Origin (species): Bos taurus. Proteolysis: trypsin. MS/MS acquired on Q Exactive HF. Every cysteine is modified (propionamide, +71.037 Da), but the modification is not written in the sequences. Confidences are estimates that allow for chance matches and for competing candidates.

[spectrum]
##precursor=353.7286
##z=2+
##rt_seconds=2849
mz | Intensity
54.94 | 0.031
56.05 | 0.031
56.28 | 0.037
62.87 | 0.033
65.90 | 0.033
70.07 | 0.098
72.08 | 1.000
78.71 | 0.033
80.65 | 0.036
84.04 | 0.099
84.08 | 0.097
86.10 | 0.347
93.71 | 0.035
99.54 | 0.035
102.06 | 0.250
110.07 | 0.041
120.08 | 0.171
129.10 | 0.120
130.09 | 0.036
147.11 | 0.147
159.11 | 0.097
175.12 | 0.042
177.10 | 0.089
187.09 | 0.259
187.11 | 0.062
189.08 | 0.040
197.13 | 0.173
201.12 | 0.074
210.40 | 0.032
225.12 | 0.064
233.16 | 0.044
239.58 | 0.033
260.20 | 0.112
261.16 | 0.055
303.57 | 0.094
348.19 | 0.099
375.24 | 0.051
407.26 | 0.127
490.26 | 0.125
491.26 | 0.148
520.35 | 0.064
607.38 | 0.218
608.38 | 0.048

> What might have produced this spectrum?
{"VPPILPA": "85%", "another sequence or form": "15%"}

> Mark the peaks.
187.11 [y2], 607.38 [y6], 197.13 [b2], 407.26 [b4], 520.35 [b5], 70.07 [Imm-P], 72.08 [Imm-V], 86.10 [Imm-L/I]

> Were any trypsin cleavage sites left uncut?
Count: 0.

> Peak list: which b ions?
b2, b4 and b5.

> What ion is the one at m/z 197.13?
For m/z 197.13, the assignment is b2: the first 2 residues (VP), charge 1+.